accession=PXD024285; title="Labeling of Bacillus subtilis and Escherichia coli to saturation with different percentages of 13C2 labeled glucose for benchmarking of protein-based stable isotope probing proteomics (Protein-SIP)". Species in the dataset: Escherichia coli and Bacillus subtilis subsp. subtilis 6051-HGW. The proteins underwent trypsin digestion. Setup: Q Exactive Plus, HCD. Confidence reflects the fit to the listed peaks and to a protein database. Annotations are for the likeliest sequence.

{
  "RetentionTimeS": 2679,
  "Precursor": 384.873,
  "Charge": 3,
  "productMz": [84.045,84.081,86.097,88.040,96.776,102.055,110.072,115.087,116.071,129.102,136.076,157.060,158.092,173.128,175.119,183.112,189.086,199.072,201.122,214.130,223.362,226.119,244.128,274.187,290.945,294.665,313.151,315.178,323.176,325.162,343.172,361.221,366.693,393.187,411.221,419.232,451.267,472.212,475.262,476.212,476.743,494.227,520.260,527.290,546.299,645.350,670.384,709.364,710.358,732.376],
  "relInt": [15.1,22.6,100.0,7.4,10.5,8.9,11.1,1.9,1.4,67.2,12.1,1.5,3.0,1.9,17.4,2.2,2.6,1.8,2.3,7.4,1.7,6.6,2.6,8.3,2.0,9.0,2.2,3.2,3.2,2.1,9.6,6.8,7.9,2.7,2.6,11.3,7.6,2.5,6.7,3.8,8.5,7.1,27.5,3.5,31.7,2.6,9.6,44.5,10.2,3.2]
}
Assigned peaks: 84.08 (imm. K-NH3), 86.10 (imm. L/I), 88.04 (imm. D), 136.08 (imm. Y), 158.09 (y1-NH3), 173.13 (a2), 175.12 (y1), 183.11 (b2-H2O), 201.12 (b2), 244.13 (int DK), 274.19 (y2), 361.22 (y3), 419.23 (y7(2+)), 475.26 (y4), 476.74 (y8(2+)), 494.23 (int SDKY), 520.26 (y9(2+)), 546.30 (y5), 709.36 (y6)
Hits: {"ISDKYANSVR": "confident"}
PTMs: none
Chemical formula: C49H81N15O17
Monoisotopic mass: 1151.5935 Da
Intensity explained: 59%
Bonds covered: 9 of 9
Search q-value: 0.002
Protein match: Outer membrane protein assembly factor BamA (bamA, P0A942)
Residues: 725-734
Taxon: Escherichia coli
Specificity: one end was not made by the enzyme